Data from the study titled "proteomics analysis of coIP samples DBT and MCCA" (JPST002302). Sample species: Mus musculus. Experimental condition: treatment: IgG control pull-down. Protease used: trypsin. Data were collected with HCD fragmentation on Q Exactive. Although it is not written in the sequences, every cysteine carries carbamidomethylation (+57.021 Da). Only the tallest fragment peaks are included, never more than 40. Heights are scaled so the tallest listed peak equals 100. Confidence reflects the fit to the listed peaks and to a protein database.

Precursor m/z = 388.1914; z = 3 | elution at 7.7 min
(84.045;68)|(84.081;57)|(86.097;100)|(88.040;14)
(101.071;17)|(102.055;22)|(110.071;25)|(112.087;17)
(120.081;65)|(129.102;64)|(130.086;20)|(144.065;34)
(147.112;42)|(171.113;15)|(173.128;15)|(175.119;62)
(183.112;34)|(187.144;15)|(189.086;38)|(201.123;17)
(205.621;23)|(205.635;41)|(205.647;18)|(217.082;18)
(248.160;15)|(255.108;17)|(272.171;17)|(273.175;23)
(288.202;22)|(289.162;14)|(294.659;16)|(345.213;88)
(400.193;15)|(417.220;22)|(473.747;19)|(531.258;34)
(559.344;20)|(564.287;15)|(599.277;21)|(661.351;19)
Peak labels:
m/z 84.05: Imm-Q-NH3
m/z 88.04: Imm-D
m/z 101.07: Imm-Q
m/z 112.09: Imm-R-NH3
m/z 120.08: Imm-F
m/z 175.12: y1
m/z 189.09: a2
m/z 217.08: b2
m/z 289.16: y2
m/z 400.19: y3-NH3
m/z 417.22: y3
m/z 473.75: y7²⁺
m/z 531.26: y8²⁺
m/z 564.29: y4
m/z 599.28: b5
Best candidate: TDRPQ(+0.98)FQNR
Estimated confidence: 98%
Not ruled out: none
Elemental formula: C48H75N17O17 | Monoisotopic mass: 1161.5527 Da | Share of listed intensity explained: 36% | Backbone bonds with an ion: 6 of 8 | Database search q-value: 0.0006